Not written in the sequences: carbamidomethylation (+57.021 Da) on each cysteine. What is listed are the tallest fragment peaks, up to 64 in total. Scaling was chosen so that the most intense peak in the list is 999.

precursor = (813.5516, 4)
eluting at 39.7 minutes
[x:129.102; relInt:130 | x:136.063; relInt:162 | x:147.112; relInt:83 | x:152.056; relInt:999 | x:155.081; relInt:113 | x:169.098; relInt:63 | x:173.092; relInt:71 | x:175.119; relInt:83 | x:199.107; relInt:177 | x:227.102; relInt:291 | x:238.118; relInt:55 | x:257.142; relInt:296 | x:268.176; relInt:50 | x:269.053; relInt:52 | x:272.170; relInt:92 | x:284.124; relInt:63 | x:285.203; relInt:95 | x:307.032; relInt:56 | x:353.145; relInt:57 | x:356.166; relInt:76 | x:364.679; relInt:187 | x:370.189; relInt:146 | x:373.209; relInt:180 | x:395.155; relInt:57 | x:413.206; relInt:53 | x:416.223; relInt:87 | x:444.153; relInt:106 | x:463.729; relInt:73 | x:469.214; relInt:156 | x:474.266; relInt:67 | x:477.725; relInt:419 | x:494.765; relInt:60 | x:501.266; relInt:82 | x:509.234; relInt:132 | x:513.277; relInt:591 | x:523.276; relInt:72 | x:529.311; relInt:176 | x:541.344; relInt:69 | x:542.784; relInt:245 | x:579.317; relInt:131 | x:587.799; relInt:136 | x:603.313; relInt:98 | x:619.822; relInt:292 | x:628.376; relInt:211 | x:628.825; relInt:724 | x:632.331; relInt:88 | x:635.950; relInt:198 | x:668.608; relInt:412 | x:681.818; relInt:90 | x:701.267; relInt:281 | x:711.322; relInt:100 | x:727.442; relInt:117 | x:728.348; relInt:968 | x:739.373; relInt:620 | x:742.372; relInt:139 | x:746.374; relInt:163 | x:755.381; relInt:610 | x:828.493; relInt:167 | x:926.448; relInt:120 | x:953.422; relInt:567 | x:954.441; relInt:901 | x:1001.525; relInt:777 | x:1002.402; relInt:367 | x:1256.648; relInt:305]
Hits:
1. KRPACDPEPGES[Phospho]GS[Phospho]S[Phospho]S[Phospho]DEGCTVVRPEK, probability 90%
Elemental formula: C117H195N37O59P4S2; Error: -0.5 ppm; Bonds covered: 13 of 26; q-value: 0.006; From protein: E3 ubiquitin-protein ligase RNF113A (RNF113A, O15541); Protein positions: 32-58; Taxon: Homo sapiens
Fragment assignments: 147.11 = y(1); 373.21 = y(3); 529.31 = y(4); 628.38 = y(5); 727.44 = y(6); 828.49 = y(7); 494.77 = y(8) 2+; 523.28 = y(9) 2+; 587.80 = y(10) 2+; 285.20 = b(2); 728.35 = b(6); 364.68 = b(6) 2+; 413.21 = b(7) 2+; 954.44 = b(8); 477.73 = b(8) 2+; 129.10 = y(1)-H2O; 268.18 = b(2)-NH3; 711.32 = b(6)-NH3; 356.17 = b(6)-NH3 2+; 469.21 = b(8)-NH3 2+; 926.45 = a(8); 284.12 = internal EPG; 444.15 = internal PACD

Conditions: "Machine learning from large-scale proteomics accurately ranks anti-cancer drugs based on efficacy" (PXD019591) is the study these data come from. Material from Homo sapiens was analysed. Experimental condition: material: cancer cell line. The proteins had been digested by trypsin. Acquisition was done on Q Exactive Plus.